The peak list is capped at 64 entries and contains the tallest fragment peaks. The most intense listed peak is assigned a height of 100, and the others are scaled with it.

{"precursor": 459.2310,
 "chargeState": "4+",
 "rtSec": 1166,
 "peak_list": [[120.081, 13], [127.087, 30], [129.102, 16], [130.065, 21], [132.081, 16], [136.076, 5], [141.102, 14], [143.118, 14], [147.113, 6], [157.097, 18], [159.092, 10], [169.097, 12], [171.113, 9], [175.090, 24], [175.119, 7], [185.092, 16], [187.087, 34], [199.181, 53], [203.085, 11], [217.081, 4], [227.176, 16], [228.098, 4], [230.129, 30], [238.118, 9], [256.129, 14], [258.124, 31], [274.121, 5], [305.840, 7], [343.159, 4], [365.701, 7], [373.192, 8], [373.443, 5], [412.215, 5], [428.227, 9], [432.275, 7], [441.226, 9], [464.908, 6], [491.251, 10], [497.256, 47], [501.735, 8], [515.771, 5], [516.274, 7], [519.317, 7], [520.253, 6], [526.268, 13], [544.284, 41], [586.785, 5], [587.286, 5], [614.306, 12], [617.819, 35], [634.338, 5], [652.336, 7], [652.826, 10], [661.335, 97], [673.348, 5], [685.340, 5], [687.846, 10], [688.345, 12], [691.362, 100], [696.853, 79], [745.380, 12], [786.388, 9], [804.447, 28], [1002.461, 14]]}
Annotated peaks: 175.119: y1 +R | 365.701: y6++ | 305.840: y8+++ +GK | 515.771: y9++ +D | 544.284: y10++ +G | 617.819: y11++ +F | 412.215: y11+++ | 661.335: y12++ +S | 441.226: y12+++ | 696.853: y13++ +A | 464.908: y13+++ | 745.380: y14++ +P | 497.256: y14+++ | 526.268: y15+++ +S | 258.124: b2 +AW | 652.336: y12-H2O++ | 652.826: y12-NH3++ | 687.846: y13-H2O++ | 688.345: y13-NH3++ | 230.129: a2 | 141.102: internal PA-CO | 157.097: internal SP-CO | 169.097: internal PA | 185.092: internal SP | 238.118: internal SPA-H2O | 256.129: internal SPA | 343.159: internal SPAS | 120.081: imm(F) | 159.092: imm(W) | 516.274: y9++ M+1
Peptide: AWSPASFGDGKSPSQRR
Posterior probability: 99%
Modifications: none
Theoretical neutral mass: 1832.8918 Da
Mass error: +1.7 ppm
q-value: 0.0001
Protein match: Fibronectin type-III domain-containing protein (Amuc_1593, B2ULM6)
Species: Akkermansia muciniphila
Observed mass: 1832.895 Da
Order not fixed by the main ion series: A1-W2, G10-K11, S12-R16
Looks chimeric with: AMAVSETAWGSHK (3+), giving 147.113: y1 | 203.085: b2 | 274.121: b3 | 373.192: b4 | 428.227: y4 | 614.306: y5 | 685.340: y6 | 786.388: y7 | 1002.461: y9

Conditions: Derived from Akkermansia muciniphila ATCC BAA-835. Sample details: strain: MucT (ATCC BAA-835); material: cells; medium: basal medium; treatment: vehicle control; time: 21 h. Cleaved with trypsin. Acquisition: HCD on Orbitrap Exploris 480.